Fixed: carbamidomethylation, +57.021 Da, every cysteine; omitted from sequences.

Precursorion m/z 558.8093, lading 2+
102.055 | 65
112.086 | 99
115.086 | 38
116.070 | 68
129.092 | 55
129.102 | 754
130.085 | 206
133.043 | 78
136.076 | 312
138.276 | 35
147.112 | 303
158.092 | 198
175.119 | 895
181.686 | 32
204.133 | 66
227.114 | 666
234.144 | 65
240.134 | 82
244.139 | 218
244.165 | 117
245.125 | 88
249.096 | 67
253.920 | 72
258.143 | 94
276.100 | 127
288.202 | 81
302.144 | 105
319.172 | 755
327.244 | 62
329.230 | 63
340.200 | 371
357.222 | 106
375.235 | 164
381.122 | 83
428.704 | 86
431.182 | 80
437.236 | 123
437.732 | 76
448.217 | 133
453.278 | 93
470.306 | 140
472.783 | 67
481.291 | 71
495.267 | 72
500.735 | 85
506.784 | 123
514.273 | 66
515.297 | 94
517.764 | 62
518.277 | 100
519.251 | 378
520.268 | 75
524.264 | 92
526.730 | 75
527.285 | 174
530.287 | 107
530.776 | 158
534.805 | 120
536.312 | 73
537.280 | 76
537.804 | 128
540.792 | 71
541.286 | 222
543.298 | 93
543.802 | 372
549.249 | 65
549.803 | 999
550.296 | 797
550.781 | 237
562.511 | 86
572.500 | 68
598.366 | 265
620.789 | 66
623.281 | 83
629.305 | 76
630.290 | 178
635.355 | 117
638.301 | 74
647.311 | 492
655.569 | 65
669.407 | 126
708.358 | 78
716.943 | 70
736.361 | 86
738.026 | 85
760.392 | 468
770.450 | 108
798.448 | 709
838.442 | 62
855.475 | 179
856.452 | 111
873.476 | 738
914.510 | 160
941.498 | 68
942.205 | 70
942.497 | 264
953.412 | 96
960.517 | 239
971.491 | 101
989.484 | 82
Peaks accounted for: y_1 +R 175.119, y_3 +GS 319.172, y_4 +E 448.217, y_5 +A 519.251, y_6 +Q 647.311, y_7 +L 760.392, y_8 +L 873.476, y_8++ 437.236, y_9++ +R 515.297, b_2 +SR 244.139, b_3 +L 357.222, b_4 +L 470.306, b_5 +Q 598.366, b_6 +A 669.407, b_7 +E 798.448, b_8 +G 855.475, b_9 +S 942.497, y_1-NH3 158.092, y_2-NH3 245.125, y_3-NH3 302.144, y_4-NH3 431.182, y_6-H2O 629.305, y_6-NH3 630.290, y_8-NH3 856.452, y_9-NH3++ 506.784, b_2-NH3 227.114, b_3-NH3 340.200, b_4-NH3 453.278, b_8-NH3 838.442, a_3 329.230, a_7 770.450, parent-H2O++ 549.803, parent-NH3++ 550.296, E immonium 102.055, R-NH3 immonium 112.086
Likeliest peptide: SRLLQAEGSR
Estimated confidence: 0.99
Competing matches: none
Modifications: none; Formula: C45H81N17O16; Theoretical neutral mass: 1115.6047 Da; Precursor neutral mass: 1115.604 Da

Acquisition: The sample: run type: standard. Fragmentation: HCD. These are synthetic peptides, not a digest.